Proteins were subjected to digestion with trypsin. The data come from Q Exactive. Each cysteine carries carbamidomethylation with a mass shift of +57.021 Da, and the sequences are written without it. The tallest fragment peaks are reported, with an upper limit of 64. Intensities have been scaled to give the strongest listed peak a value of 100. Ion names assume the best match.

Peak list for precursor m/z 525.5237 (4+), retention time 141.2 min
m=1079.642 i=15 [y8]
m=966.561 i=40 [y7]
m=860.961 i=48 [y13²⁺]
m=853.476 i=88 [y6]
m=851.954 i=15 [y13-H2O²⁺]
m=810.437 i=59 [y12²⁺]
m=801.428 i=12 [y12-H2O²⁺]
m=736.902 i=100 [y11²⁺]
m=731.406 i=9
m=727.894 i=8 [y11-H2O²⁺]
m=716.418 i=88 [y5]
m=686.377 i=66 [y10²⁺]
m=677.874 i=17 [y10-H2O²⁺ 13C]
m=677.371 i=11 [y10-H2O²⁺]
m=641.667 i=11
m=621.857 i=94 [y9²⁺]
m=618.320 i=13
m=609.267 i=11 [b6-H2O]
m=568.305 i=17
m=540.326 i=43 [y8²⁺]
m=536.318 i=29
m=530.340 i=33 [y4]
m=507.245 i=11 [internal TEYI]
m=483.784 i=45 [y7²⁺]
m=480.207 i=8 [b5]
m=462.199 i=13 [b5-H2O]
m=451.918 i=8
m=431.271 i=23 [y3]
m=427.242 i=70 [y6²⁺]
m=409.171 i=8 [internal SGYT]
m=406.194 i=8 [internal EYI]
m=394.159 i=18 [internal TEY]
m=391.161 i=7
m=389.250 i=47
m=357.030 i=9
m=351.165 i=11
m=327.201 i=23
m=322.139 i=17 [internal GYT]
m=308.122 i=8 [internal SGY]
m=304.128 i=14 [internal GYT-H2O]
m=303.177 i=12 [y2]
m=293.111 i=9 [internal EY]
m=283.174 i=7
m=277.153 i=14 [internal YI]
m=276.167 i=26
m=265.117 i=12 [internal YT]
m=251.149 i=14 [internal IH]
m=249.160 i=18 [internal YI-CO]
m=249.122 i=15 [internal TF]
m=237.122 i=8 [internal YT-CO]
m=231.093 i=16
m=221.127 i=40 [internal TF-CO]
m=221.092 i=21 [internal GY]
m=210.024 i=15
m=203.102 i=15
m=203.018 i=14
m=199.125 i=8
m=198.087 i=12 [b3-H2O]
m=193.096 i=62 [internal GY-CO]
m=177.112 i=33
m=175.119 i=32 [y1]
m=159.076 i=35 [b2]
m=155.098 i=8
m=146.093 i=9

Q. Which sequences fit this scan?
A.
1. ASGYTFTEYIIHWVKQR: 0.99

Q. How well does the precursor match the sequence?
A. We calculate m/z 525.5232, so the error is +1.0 ppm.

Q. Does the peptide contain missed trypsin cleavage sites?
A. 1 in total, after K15.

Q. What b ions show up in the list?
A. b2 and b5.